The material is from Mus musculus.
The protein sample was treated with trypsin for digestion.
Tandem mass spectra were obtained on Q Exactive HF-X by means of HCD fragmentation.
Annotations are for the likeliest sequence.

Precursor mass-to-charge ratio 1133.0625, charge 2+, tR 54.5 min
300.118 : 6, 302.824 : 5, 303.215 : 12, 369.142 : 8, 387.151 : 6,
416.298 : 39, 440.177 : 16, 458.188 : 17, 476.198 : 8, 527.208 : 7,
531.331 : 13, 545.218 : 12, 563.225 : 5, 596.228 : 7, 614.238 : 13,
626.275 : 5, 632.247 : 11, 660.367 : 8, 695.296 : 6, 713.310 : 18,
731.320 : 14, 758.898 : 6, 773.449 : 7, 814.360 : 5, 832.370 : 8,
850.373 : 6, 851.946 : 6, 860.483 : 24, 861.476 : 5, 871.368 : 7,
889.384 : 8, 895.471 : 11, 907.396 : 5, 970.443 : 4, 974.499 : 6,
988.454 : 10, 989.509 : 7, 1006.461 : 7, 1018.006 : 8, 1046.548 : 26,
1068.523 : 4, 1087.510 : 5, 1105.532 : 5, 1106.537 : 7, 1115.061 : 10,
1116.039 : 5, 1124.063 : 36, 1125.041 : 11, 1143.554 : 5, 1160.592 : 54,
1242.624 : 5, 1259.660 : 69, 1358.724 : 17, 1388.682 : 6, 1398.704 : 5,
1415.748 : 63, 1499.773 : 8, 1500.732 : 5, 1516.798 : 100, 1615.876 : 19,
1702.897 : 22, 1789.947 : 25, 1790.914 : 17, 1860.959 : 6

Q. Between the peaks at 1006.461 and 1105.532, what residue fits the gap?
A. The peaks are 99.071 apart, matching valine (V) with residue mass 99.068.

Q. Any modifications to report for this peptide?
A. Modifications to report: none.

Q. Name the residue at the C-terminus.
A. Lysine (K)

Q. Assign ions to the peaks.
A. y2 +RK (303.215) | y3 +I (416.298) | y4 +D (531.331) | y5 +E (660.367) | y6 +L (773.449) | y7 +S (860.483) | y8 +E (989.509) | y9 +G (1046.548) | y10 +N (1160.592) | y11 +V (1259.660) | y12 +V (1358.724) | y13 +G (1415.748) | y14 +T (1516.798) | y14 2+ (758.898) | y15 +V (1615.876) | y16 +S (1702.897) | y16 2+ (851.946) | y17 +S (1789.947) | y17 2+ (895.471) | y18 +A (1860.959) | y19 2+ +S (974.499) | y20 2+ +S (1018.006) | y21 2+ +T (1068.523) | b5 (476.198) | b6 +S (563.225) | b9 +SVT (850.373) | b10 +G (907.396) | b11 +V (1006.461) | b12 +V (1105.532) | y10-NH3 (1143.554) | y11-NH3 (1242.624) | y13-NH3 (1398.704) | y14-NH3 (1499.773) | b3-H2O (300.118) | b4-H2O (387.151) | b5-H2O (458.188) | b6-H2O (545.218) | b7-H2O (632.247) | b8-H2O (731.320) | b9-H2O (832.370) | b10-H2O (889.384) | b11-H2O (988.454) | b12-H2O (1087.510) | precursor-H2O 2+ (1124.063) | b12 iso1 (1106.537)

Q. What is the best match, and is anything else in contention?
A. ETSSASSVTGVVNGESLEDIRK 99%

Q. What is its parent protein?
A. Protein HIRA (Hira, Q61666), residues 422 to 443.

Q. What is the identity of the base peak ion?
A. The peak at m/z 1516.798 comes from y14, that is, the last 14 residues (TGVVNGESLEDIRK), charge 1+.

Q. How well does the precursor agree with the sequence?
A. Calculation gives m/z 1133.0639, hence an error of -1.2 ppm.

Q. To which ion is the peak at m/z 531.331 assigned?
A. The signal at m/z 531.331 is annotated y4: the last 4 residues (DIRK), charge 1+.